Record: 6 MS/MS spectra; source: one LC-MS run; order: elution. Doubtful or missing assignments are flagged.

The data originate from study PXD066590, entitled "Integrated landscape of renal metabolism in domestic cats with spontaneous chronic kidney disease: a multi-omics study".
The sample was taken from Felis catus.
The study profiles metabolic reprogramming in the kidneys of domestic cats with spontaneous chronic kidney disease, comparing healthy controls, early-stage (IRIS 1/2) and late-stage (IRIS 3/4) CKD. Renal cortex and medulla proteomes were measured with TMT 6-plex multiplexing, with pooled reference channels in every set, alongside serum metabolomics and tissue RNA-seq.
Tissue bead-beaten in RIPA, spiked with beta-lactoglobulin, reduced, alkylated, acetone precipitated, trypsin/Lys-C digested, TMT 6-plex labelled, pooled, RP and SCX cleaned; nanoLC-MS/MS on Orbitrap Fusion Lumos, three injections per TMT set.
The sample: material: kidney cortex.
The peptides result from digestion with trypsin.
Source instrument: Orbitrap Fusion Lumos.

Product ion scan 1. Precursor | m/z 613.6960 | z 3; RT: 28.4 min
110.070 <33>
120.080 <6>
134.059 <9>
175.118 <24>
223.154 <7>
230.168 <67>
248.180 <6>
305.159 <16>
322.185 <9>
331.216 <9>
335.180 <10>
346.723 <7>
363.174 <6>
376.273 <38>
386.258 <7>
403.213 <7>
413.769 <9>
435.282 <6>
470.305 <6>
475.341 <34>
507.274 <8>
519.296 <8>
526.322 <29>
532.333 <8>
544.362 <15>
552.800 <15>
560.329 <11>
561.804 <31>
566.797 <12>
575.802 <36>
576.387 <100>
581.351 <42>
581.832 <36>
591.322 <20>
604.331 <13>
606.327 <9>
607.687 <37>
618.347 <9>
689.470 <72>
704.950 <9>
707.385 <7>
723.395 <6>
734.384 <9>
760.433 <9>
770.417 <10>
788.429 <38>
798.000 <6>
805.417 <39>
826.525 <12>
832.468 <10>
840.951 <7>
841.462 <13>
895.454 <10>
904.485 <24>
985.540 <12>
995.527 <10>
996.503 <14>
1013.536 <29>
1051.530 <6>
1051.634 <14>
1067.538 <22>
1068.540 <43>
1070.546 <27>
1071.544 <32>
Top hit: EDSVK[TMT6plex]PGAHLTVK[TMT6plex] (very strong, 99%)
Assignments: 110.070 -> immonium H; 230.168 -> tag ion; 322.185 -> internal AHL; 363.174 -> internal PGAH; 376.273 -> y1; 413.769 -> y5++; 475.341 -> y2; 507.274 -> b8++; 526.322 -> y8++; 532.333 -> y11+++; 544.362 -> internal SVK[TMT6plex]; 566.797 -> b9-H2O++; 575.802 -> b9++; 576.387 -> y3; 607.687 -> parent-H2O+++; 689.470 -> y4; 704.950 -> y9++; 723.395 -> b12-H2O++; 760.433 -> a5; 770.417 -> b5-H2O; 788.429 -> b5; 798.000 -> y11++; 826.525 -> y5; 985.540 -> a8; 995.527 -> b8-H2O; 996.503 -> b8-NH3; 1013.536 -> b8; 1051.634 -> y8

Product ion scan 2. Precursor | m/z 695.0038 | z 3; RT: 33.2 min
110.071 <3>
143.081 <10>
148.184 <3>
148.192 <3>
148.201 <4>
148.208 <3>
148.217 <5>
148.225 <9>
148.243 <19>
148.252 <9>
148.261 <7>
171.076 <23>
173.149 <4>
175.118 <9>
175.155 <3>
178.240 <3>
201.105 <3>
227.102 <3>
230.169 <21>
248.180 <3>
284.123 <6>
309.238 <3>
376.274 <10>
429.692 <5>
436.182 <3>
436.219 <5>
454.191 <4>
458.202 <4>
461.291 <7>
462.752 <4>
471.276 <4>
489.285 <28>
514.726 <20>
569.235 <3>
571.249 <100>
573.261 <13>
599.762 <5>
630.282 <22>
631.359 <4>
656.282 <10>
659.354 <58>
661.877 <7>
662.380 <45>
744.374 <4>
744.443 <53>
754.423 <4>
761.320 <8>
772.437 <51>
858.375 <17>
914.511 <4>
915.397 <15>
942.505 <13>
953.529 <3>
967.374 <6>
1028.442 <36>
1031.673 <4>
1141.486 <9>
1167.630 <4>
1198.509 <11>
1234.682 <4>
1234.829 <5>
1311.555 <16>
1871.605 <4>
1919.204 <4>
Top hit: [TMT6plex]-TGTP[Oxidation]GLP[Oxidation]GP[Oxidation]P[Oxidation]GPMGP[Oxidation]P[Oxidation]GDR (moderate, 75%); alternatively anything else (very weak, 25%)
Assignments: 143.081 -> internal P[Oxidation]G-CO; 171.076 -> internal P[Oxidation]G; 175.118 -> y1; 227.102 -> internal P[Oxidation]P[Oxidation]; 230.169 -> tag ion; 284.123 -> internal P[Oxidation]GP[Oxidation]; 429.692 -> y8++; 454.191 -> internal P[Oxidation]GP[Oxidation]P[Oxidation]G; 458.202 -> y9++; 461.291 -> a3; 471.276 -> b3-H2O; 489.285 -> b3; 514.726 -> y10++; 569.235 -> internal P[Oxidation]P[Oxidation]GPMG; 571.249 -> y11++; 573.261 -> y5; 599.762 -> y12++; 630.282 -> y6; 631.359 -> a5; 656.282 -> y13++; 659.354 -> b5; 744.443 -> a6; 754.423 -> b6-H2O; 761.320 -> y7; 772.437 -> b6; 858.375 -> y8; 914.511 -> a8; 915.397 -> y9; 942.505 -> b8; 1028.442 -> y10; 1141.486 -> y11; 1198.509 -> y12; 1311.555 -> y13

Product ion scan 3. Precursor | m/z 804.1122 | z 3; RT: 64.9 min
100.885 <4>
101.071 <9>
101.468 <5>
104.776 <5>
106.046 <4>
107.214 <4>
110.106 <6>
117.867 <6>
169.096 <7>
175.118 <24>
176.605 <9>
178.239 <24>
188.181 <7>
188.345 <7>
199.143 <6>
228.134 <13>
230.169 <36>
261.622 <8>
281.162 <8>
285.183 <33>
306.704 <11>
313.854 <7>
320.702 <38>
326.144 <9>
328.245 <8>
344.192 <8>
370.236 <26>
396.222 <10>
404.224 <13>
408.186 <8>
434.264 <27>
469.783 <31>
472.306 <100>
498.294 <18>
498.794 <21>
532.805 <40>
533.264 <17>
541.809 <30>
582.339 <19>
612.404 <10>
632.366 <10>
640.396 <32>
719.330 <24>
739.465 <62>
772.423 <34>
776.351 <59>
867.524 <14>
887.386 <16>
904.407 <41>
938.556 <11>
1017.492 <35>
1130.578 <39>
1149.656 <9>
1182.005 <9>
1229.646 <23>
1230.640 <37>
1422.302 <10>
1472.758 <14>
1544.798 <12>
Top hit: K[TMT6plex]NPAVQAGSVVLLQGGEETQR (moderate, 75%); alternatively [TMT6plex]-KNPAVQAGSVVLLQGGEETQR (very weak, 20%)
The site of the modification is ambiguous.
Assignments (top candidate): 101.071 -> immonium Q; 169.096 -> internal PA; 175.118 -> y1; 199.143 -> internal VV; 228.134 -> internal VQ; 230.169 -> tag ion; 285.183 -> b3++; 320.702 -> b4++; 370.236 -> b5++; 396.222 -> internal PAVQ; 404.224 -> y3; 434.264 -> b6++; 469.783 -> b7++; 472.306 -> b2; 498.294 -> b8++; 498.794 -> b8++ iso1; 532.805 -> b9-H2O++; 533.264 -> y4; 541.809 -> b9++; 582.339 -> b10-H2O++; 612.404 -> a4; 632.366 -> b11-NH3++; 640.396 -> b4; 719.330 -> y6; 739.465 -> b5; 776.351 -> y7; 867.524 -> b6; 887.386 -> y8-NH3; 904.407 -> y8; 938.556 -> b7; 1017.492 -> y9; 1130.578 -> y10; 1229.646 -> y11; 1472.758 -> y14

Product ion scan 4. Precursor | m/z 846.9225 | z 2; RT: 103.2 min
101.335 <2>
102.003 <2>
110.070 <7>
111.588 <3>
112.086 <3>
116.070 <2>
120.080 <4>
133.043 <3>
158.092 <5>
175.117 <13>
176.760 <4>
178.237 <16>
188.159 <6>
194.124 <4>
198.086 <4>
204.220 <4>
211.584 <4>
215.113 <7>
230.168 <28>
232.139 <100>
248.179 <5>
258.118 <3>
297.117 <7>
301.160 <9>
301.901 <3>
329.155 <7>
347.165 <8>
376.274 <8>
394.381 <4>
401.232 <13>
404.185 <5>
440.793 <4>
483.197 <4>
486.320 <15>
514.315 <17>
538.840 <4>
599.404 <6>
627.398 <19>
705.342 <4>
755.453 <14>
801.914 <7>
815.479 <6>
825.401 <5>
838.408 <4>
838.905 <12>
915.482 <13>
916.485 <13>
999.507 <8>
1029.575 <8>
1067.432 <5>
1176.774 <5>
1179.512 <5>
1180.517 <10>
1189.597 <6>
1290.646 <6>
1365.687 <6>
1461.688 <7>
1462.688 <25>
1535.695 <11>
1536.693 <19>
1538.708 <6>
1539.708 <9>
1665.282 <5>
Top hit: [TMT6plex]-GNLLQC[Carbamidomethyl]IC[Carbamidomethyl]TGN[Deamidated]GR (very strong, 99%)
Assignments: 112.086 -> immonium R-NH3; 133.043 -> immonium C(cam); 158.092 -> y1-NH3; 175.117 -> y1; 215.113 -> y2-NH3; 230.168 -> tag ion; 232.139 -> y2; 329.155 -> y3-H2O; 347.165 -> y3; 401.232 -> b2; 404.185 -> y4; 486.320 -> a3; 514.315 -> b3; 599.404 -> a4; 627.398 -> b4; 755.453 -> b5; 838.408 -> parent-NH3++; 915.482 -> b6; 916.485 -> b6 iso1; 1179.512 -> y10; 1461.688 -> b11

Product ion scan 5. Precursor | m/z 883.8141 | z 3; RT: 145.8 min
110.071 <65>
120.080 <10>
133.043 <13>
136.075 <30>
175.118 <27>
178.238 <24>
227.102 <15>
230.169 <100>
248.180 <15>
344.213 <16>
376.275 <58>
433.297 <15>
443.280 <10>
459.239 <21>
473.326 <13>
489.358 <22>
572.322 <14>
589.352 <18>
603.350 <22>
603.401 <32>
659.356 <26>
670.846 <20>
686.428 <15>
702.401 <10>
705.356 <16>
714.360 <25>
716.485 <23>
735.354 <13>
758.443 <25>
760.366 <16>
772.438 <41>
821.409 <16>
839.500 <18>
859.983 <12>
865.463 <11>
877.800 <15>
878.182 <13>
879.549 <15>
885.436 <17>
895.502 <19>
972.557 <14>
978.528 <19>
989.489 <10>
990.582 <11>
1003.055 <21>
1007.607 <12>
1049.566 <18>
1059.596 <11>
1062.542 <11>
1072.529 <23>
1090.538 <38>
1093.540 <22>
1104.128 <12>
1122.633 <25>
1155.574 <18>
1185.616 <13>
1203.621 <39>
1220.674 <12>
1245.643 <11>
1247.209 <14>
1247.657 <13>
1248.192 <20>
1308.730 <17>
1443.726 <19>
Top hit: [TMT6plex]-GDTTMLK[TMT6plex]PTLMAAVPEIMDR picked at isotope +1 (moderate, 65%); alternatively anything else (very weak, 35%)
Assignments: 175.118 -> y1; 230.169 -> tag ion; 603.350 -> b7++; 702.401 -> b9++; 735.354 -> b5; 760.366 -> y6; 859.983 -> b12++; 877.800 -> parent-NH3+++; 895.502 -> b13++; 1049.566 -> b16-NH3++; 1245.643 -> y11; 1443.726 -> y13

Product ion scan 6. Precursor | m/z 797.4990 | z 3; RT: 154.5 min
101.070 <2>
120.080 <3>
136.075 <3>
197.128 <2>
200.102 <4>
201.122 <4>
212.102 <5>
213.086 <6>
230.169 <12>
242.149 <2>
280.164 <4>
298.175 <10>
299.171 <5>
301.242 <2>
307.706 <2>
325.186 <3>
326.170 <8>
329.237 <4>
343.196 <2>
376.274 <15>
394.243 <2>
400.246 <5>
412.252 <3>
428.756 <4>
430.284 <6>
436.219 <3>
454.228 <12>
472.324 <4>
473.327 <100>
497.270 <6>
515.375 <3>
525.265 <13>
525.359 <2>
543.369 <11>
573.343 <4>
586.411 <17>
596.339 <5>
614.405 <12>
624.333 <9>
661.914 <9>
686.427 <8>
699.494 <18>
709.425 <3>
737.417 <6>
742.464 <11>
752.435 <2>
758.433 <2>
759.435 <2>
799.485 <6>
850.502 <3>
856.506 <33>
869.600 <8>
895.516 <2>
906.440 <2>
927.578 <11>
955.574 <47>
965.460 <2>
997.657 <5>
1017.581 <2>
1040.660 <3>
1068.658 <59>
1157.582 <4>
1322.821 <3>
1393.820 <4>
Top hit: [TMT6plex]-VTIAQGGVLPN[Deamidated]IQAVLLPK[TMT6plex] (strong, 90%)
Assignments: 101.070 -> immonium Q; 200.102 -> internal AQ; 213.086 -> internal PN[Deamidated]; 230.169 -> tag ion; 242.149 -> internal IQ; 299.171 -> internal QAV; 301.242 -> a1; 326.170 -> internal LPN[Deamidated]; 329.237 -> b1; 376.274 -> y1; 412.252 -> internal IQAV; 430.284 -> b2; 454.228 -> internal PN[Deamidated]IQ; 473.327 -> y2; 515.375 -> a3; 525.265 -> internal PN[Deamidated]IQA; 525.359 -> b3-H2O; 543.369 -> b3; 586.411 -> y3; 614.405 -> b4; 624.333 -> internal PN[Deamidated]IQAV; 661.914 -> y10++; 699.494 -> y4; 742.464 -> b5; 799.485 -> b6; 856.506 -> b7; 869.600 -> y6; 927.578 -> a8; 955.574 -> b8; 997.657 -> y7; 1040.660 -> a9; 1068.658 -> b9; 1322.821 -> y10; 1393.820 -> b12